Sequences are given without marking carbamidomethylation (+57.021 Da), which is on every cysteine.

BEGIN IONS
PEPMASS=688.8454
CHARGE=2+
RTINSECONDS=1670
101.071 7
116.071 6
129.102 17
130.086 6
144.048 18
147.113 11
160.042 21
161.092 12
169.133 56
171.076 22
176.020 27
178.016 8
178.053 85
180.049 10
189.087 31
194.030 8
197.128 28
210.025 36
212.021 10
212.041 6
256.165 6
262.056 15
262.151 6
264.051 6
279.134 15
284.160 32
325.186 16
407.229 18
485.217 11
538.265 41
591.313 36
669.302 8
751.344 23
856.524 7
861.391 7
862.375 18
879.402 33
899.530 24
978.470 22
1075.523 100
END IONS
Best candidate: STIPVQCPSPYK, probability 0.99
Modifications: only the fixed ones | Calculated monoisotopic mass: 1375.6806 Da | Bond coverage: 8 of 11 | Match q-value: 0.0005 | Measured neutral mass: 1375.676 Da | Order taken from the database: S1-T2, P8-S9, P10-Y11
Assigned peaks: {"immonium Q": 101.071, "y_1-H2O": 129.102, "y_1-NH3": 130.086, "y_1": 147.113, "a_2": 161.092, "int. PV-CO": 169.133, "b_2-H2O": 171.076, "b_2": 189.087, "int. PV": 197.128, "b_3-H2O": 284.160, "int. PVQ": 325.186, "y_3": 407.229, "int. PVQC": 485.217, "y_9++": 538.265, "y_5": 591.313, "int. PVQCPS": 669.302, "y_6": 751.344, "y_7-H2O": 861.391, "y_7-NH3": 862.375, "y_7": 879.402, "y_8": 978.470, "y_9": 1075.523}

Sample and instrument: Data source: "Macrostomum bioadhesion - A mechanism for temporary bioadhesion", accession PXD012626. organism=Macrostomum lignano. Experimental condition: strain: DV1; material: adhesive footprints. The proteins had been digested by trypsin. The instrument was Q Exactive, and the fragmentation method was HCD.